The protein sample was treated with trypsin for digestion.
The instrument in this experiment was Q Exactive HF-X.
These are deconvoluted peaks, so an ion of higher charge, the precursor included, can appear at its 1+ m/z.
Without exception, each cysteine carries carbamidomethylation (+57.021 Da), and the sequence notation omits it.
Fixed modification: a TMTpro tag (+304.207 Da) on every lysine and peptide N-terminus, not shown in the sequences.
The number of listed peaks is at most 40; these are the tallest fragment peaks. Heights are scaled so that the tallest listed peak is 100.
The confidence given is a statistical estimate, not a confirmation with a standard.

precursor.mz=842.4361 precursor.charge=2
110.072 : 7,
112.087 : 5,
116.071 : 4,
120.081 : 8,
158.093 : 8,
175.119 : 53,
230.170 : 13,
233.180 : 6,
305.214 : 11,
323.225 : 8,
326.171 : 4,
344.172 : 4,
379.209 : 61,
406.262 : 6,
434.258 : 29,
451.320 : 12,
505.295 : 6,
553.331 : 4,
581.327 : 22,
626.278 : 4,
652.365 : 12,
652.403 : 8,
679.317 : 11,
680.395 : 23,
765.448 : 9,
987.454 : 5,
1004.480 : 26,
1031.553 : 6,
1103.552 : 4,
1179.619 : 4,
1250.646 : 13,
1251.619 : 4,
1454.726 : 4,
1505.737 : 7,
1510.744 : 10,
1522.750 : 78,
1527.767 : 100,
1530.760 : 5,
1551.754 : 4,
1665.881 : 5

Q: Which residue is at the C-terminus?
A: R, that is, arginine.

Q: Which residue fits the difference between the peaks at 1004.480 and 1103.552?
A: The interval measures 99.072 and matches valine (V), residue mass 99.068.

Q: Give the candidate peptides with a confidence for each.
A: EFVPVEQGDGFR
Est. probability: 99%
Not ruled out: none close

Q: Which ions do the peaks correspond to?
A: 112.09: R-NH3 immonium, 120.08: F immonium, 158.09: y1-NH3, 175.12: y1, 305.21: cleaved tag, 326.17: int PVE, 379.21: y3, 406.26: a1, 434.26: b1, 553.33: a2, 581.33: b2, 626.28: int PVEQGD, 652.40: a3, 679.32: y6, 680.40: b3, 987.45: y9-NH3, 1004.48: y9, 1103.55: y10